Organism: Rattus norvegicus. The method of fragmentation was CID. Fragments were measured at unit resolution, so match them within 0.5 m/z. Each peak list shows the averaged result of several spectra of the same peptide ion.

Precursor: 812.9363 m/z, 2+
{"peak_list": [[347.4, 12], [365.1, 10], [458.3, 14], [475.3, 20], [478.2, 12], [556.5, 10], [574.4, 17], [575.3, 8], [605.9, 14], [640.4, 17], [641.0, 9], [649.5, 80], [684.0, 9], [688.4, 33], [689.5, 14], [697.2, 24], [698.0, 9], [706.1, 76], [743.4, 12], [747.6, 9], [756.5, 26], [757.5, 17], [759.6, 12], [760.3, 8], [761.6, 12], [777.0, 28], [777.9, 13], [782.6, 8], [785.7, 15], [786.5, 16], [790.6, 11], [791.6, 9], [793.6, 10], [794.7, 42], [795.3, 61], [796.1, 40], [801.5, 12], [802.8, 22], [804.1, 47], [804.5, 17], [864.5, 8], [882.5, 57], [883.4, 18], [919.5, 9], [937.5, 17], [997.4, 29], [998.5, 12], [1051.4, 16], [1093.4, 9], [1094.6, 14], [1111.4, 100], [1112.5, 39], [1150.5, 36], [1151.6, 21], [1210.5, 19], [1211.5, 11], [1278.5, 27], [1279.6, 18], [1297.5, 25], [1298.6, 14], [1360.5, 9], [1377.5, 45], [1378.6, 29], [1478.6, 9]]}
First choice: ITISVNDGHNVQVTK
Conf.: very strong, 99%
Chemical formula: C69H117N21O24
Intensity explained: 64%
Backbone bonds with an ion: 13 of 14
Order taken from the database: G8-H9
Ions assigned: 1111.4 y10, 649.5 y12²⁺, 706.1 y13²⁺, 882.5 y8, 804.1 p-H2O²⁺, 1377.5 b13, 1112.5 y10 isotope, 1150.5 b11, 688.4 y6, 997.4 y9, 1378.6 b13 isotope, 1278.5 b12, 756.5 y14²⁺, 1297.5 y12, 1151.6 b11 isotope, 475.3 y4, 1210.5 y11, 883.4 y8 isotope, 1279.6 b12 isotope, 574.4 y5, 937.5 b9, 1051.4 b10, 1298.6 y12 isotope, 605.9 y11²⁺, 689.5 y6 isotope, 998.5 y9 isotope, 743.4 b7, 1211.5 y11 isotope, 1360.5 b13-NH3, 1478.6 b14, 1093.4 y10-H2O, 575.3 y5 isotope